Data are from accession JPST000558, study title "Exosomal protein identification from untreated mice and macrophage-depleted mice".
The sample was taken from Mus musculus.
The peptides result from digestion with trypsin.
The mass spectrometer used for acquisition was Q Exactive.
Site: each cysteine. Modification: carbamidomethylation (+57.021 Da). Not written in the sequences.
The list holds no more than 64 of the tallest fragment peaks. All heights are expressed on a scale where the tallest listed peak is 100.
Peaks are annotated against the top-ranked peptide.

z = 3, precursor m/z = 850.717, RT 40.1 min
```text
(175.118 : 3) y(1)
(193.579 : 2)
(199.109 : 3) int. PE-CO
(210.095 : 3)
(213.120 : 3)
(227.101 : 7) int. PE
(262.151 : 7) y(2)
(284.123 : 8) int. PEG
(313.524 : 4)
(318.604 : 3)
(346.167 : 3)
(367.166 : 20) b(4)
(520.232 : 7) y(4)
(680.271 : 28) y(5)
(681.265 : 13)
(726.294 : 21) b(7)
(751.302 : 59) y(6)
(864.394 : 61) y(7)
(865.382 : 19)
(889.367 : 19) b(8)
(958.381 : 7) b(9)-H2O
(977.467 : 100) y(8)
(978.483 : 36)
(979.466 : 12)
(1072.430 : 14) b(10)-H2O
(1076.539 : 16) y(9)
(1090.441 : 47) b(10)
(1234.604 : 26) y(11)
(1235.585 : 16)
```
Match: AAHSQCAYSNPEGTVLLACEESR
Certainty: secure
Modifications: only the fixed ones; Elemental formula: C104H164N32O39S2; Calculated monoisotopic mass: 2549.1275 Da; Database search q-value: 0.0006; Precursor neutral mass: 2549.129 Da